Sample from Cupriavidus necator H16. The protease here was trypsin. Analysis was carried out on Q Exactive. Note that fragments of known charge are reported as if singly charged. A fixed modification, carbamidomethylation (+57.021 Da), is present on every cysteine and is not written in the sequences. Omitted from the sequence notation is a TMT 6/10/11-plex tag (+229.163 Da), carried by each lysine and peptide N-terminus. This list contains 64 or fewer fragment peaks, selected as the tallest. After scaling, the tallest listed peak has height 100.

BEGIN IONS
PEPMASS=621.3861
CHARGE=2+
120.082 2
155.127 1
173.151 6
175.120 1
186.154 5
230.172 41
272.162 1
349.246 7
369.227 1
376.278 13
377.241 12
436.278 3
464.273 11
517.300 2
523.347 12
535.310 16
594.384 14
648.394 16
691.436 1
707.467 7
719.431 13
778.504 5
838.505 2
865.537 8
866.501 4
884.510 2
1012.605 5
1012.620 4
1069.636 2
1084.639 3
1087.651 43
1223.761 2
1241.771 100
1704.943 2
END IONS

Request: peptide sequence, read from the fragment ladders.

The precursor is at m/z 621.3861, its charge is 2+, and its neutral mass is 1240.758 Da.

Reading from the C-terminal end, the y series starts at water plus a proton (19.018):
y1 376.278: +357.260 = K(+229.16)
y2 523.347: +147.069 = F
y3 594.384: +71.037 = A
y4 707.467: +113.083 = L/I
y5 778.504: +71.037 = A
y6 865.537: +87.033 = S
Whole peptide (MH+) minus the last y ion: 376.23 = F with the terminal +229.16

We read the b series from the N-terminus, starting from a proton (1.007):
b1 377.241: +376.234 = F with the terminal +229.16
b2 464.273: +87.032 = S
b3 535.310: +71.037 = A
b4 648.394: +113.084 = L/I
b5 719.431: +71.037 = A
b6 866.501: +147.070 = F
From: last b ion; to: whole peptide (MH+ - H2O); difference: 357.25 = K(+229.16)

Match: FSALAFK, calculated mass 1240.759 Da. Note that the steps do not separate L from I.

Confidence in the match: high
What each peak is:
* 120.082 = F immonium
* 230.172 = cleaved tag
* 272.162 = internal SAL
* 349.246 = a1+
* 376.278 = y1+
* 377.241 = b1+
* 436.278 = a2+
* 464.273 = b2+
* 517.300 = b3-H2O+
* 523.347 = y2+
* 535.310 = b3+
* 594.384 = y3+
* 648.394 = b4+
* 691.436 = a5+
* 707.467 = y4+
* 719.431 = b5+
* 778.504 = y5+
* 838.505 = a6+
* 865.537 = y6+
* 866.501 = b6+
* 1241.771 = precursor+